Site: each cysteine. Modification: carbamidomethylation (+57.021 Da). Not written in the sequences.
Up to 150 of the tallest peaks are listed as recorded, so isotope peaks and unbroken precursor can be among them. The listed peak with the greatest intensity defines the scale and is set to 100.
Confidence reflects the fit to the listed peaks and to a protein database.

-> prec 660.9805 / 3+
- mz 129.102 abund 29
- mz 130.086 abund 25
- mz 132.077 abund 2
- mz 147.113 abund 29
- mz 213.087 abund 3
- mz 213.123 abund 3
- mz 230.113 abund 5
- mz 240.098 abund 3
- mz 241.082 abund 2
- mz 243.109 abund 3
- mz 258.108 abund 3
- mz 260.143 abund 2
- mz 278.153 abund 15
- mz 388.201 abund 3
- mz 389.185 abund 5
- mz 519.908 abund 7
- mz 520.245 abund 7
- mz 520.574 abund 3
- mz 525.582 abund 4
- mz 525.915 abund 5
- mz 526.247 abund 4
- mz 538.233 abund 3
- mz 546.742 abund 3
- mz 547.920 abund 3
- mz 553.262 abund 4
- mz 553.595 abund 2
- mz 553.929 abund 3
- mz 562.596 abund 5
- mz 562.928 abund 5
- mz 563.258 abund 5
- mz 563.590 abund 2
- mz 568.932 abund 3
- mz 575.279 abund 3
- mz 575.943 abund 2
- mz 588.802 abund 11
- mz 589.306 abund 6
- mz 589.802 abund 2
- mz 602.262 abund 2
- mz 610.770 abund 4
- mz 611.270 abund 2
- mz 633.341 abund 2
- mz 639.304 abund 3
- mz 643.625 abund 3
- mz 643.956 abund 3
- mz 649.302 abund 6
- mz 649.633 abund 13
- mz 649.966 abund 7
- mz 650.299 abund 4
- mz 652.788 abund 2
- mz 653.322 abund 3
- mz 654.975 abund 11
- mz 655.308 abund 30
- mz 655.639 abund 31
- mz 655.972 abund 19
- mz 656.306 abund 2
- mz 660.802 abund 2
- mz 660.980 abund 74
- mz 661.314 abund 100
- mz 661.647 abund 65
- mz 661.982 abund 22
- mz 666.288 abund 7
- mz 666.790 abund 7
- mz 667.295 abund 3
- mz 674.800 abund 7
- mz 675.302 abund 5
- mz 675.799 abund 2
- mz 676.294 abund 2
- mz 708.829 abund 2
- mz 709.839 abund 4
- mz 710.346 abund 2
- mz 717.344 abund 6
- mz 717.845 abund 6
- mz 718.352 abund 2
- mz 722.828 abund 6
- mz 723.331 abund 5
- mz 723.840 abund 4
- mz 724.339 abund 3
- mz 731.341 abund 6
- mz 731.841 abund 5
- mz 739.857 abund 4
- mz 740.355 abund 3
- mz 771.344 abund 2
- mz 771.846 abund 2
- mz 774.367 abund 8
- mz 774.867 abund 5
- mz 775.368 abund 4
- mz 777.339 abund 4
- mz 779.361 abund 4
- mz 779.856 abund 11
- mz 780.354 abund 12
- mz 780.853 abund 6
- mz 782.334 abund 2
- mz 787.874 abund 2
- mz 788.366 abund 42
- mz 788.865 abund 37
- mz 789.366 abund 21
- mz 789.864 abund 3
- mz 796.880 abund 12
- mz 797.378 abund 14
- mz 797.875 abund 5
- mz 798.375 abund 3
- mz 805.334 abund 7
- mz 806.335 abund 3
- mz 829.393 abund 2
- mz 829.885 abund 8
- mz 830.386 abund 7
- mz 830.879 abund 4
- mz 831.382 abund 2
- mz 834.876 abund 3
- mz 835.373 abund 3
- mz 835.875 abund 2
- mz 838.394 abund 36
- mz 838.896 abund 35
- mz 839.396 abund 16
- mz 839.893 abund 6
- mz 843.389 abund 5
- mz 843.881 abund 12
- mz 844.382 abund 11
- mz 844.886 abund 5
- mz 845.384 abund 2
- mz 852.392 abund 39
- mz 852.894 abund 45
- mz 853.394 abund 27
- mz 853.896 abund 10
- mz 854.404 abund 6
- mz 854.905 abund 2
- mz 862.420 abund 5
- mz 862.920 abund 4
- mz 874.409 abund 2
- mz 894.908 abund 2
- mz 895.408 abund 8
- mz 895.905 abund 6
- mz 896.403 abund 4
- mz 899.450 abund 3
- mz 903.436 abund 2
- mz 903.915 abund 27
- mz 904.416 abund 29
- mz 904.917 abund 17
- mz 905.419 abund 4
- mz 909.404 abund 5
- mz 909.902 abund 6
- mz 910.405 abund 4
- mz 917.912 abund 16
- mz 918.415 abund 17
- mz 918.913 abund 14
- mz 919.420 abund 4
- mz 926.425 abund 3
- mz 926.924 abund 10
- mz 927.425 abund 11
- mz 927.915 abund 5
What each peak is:
- y1 +K, 147.113
- y2 +M, 278.153
- y5 +LNQ, 633.341
- y9++, 588.802
- y10++ +E, 653.322
- y13++ +MMR, 862.420
- y13+++, 575.279
- b2 +QE, 258.108
- b6, 805.334
- b8++ +MR, 546.742
- b9++ +Q, 610.770
- b10++ +Q, 674.800
- b11++ +L, 731.341
- b12++ +N, 788.366
- b13++ +Q, 852.392
- b14++ +M, 917.912
- y1-H2O, 129.102
- y1-NH3, 130.086
- y2-H2O, 260.143
- y3-H2O, 388.201
- y3-NH3, 389.185
- b2-H2O, 240.098
- b2-NH3, 241.082
- b8-NH3++, 538.233
- b9-NH3++, 602.262
- b10-NH3++, 666.288
- b11-NH3++, 722.828
- b12-H2O++, 779.361
- b12-NH3++, 779.856
- b13-H2O++, 843.389
- b13-NH3++, 843.881
- b14-NH3++, 909.404
- a2, 230.113
- a6, 777.339
- prec-H2O+++, 654.975
- prec-NH3+++, 655.308
- prec+++, 660.980
- internal NQ, 243.109
- y9++ iso1, 589.306
- b9++ iso1, 611.270
- prec-NH3+++ iso1, 655.639
- prec-NH3+++ iso2, 655.972
- prec-NH3+++ iso3, 656.306
- prec+++ iso1, 661.314
- prec+++ iso2, 661.647
- prec+++ iso3, 661.982
- b10-NH3++ iso1, 666.790
- b10-NH3++ iso2, 667.295
- b10++ iso1, 675.302
- b10++ iso2, 675.799
- b11-NH3++ iso1, 723.331
- b11++ iso1, 731.841
- b12-NH3++ iso1, 780.354
- b12-NH3++ iso2, 780.853
- b12++ iso1, 788.865
- b12++ iso2, 789.366
- b12++ iso3, 789.864
- b6 iso1, 806.335
- b13-NH3++ iso1, 844.382
- b13-NH3++ iso2, 844.886
- b13-NH3++ iso3, 845.384
- b13++ iso1, 852.894
- b13++ iso2, 853.394
- b13++ iso3, 853.896
- y13++ iso1, 862.920
- b14-NH3++ iso1, 909.902
- b14-NH3++ iso2, 910.405
- b14++ iso1, 918.415
- b14++ iso2, 918.913
- b14++ iso3, 919.420
Likeliest peptide: QEMMREMRQQLNQMK
Match confidence: 99%
Modifications: none
Chemical formula: C78H137N27O25S4
Monoisotopic mass: 1979.9162 Da
Mass error: +1.8 ppm
Matched intensity: 67%
Species: Trichoplusia ni
Measured neutral mass: 1979.920 Da
Stretches of unproven order: Q1-E2, M3-R5, M7-R8

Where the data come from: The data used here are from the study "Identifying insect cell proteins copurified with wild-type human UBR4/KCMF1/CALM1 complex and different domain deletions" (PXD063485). The specimen is from Trichoplusia ni. The sample: strain: High Five cells; material: purified recombinant human UBR4/KCMF1/CALM1 complex with copurified insect proteins; extract: HisTrap affinity and size-exclusion purification. Proteins were subjected to digestion with trypsin. Instrument and fragmentation method: Orbitrap Exploris 480, HCD.